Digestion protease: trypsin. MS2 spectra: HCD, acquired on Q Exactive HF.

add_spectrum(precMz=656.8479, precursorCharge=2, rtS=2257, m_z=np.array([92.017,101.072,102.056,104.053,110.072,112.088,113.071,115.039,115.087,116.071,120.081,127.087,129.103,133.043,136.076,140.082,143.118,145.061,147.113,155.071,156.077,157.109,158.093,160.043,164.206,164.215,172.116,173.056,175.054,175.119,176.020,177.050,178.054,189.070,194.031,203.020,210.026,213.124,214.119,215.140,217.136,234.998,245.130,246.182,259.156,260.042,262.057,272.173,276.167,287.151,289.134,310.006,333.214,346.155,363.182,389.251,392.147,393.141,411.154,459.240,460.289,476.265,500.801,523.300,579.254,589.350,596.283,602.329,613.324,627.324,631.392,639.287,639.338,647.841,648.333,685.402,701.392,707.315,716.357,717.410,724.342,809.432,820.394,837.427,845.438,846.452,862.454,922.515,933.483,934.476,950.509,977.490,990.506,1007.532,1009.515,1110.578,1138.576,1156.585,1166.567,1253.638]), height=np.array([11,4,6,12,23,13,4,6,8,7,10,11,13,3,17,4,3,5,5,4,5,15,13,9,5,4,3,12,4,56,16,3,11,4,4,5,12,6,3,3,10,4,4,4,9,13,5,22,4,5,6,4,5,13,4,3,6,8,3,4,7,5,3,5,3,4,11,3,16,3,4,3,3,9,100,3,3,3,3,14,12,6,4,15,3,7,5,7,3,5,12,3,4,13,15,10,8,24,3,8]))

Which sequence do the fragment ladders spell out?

The precursor ion (m/z 656.8479, charge 2+) has a neutral mass of 1311.681 Da.

The y series goes from the C-terminus, and its starting value is water plus a proton (19.018):
y1 175.119: +156.101 = R
y3 363.182: +188.063 = a gap that may be G + M, or S + T (this step gives no order)
y4 476.265: +113.083 = L/I
y5 589.350: +113.085 = L/I
y6 717.410: +128.060 = Q
y7 846.452: +129.042 = E
y8 1009.515: +163.063 = Y
y9 1156.585: +147.070 = F
Last y ion to whole peptide (MH+): 156.10 = R

b ions in order from the N-terminus, measured from a proton (1.007):
b(n) 596.283: +595.276 = a stretch that the mass alone does not identify
b(n) 724.342: +128.059 = Q
b(n) 837.427: +113.085 = L/I
b(n) 950.509: +113.082 = L/I
b(n) 1007.532: +57.023 = G
b(n) 1138.576: +131.044 = M
(MH+ - H2O) less the final b ion: 156.10 = R

It matches RFYEQLLGMR, which is 1311.676 Da by calculation. Caveat: nothing in these steps tells L from I.

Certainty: 0.99
Peak assignments: precursor-NH3++ 648.33; y1 175.12; y9 1156.59; Imm-Y 136.08; b6 837.43; y8 1009.52; y1-H2O 157.11; y6 717.41; Imm-R-NH3 112.09; y1-NH3 158.09; b8 1007.53; y3-NH3 346.16; b7 950.51; Imm-M 104.05; b5 724.34; b4 596.28; Imm-F 120.08; a9 1110.58; precursor-H2O++ 647.84; b9 1138.58; a7 922.52; y7 846.45; a6 809.43; y2-NH3 289.13; Imm-E 102.06; b2-NH3 287.15; y4 476.27; Imm-Q 101.07; int. GM 189.07; y5 589.35; y4-NH3 459.24; y3 363.18; b6-NH3 820.39; b8-NH3 990.51; b4-NH3 579.25; b5-NH3 707.32; b7-NH3 933.48